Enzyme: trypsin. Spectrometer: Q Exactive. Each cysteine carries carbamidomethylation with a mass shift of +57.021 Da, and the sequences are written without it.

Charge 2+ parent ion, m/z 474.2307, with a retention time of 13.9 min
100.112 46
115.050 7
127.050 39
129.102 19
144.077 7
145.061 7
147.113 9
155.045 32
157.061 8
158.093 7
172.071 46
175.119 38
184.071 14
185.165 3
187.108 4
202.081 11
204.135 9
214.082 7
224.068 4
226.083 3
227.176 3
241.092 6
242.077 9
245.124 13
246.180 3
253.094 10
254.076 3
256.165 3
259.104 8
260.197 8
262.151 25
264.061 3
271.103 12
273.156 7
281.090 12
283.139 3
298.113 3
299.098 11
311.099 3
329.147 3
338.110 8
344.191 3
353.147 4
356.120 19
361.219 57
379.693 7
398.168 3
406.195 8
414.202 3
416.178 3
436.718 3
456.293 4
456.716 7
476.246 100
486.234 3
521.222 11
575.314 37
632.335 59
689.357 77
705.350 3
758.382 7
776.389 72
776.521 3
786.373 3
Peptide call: GNSGGVDVSR
Assignment confidence: 0.99
Mods: none
Chemical formula: C36H62N14O16
Calculated monoisotopic mass: 946.4468 Da
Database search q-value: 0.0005
Assigned peaks:
| m/z | ion |
|---|---|
| 476.246 | y4+ |
| 689.357 | y7+ |
| 776.389 | y8+ |
| 632.335 | y6+ |
| 361.219 | y3+ |
| 172.071 | b2+ |
| 127.050 | internal SG-H2O |
| 175.119 | y1+ |
| 575.314 | y5+ |
| 155.045 | b2-NH3+ |
| 262.151 | y2+ |
| 356.120 | b5-NH3+ |
| 184.071 | internal NS-H2O |
| 245.124 | y2-NH3+ |
| 202.081 | internal NS |
| 299.098 | b4-NH3+ |
| 242.077 | b3-NH3+ |
| 259.104 | b3+ |
| 758.382 | y8-H2O+ |
| 158.093 | y1-NH3+ |
| 144.077 | a2+ |
| 145.061 | internal SG |
| 379.693 | y8-H2O++ |
| 115.050 | internal GG |
| 241.092 | b3-H2O+ |
| 187.108 | internal VS |
| 344.191 | y3-NH3+ |
| 436.718 | y9-H2O++ |
| 298.113 | b4-H2O+ |
| 329.147 | internal GGVD |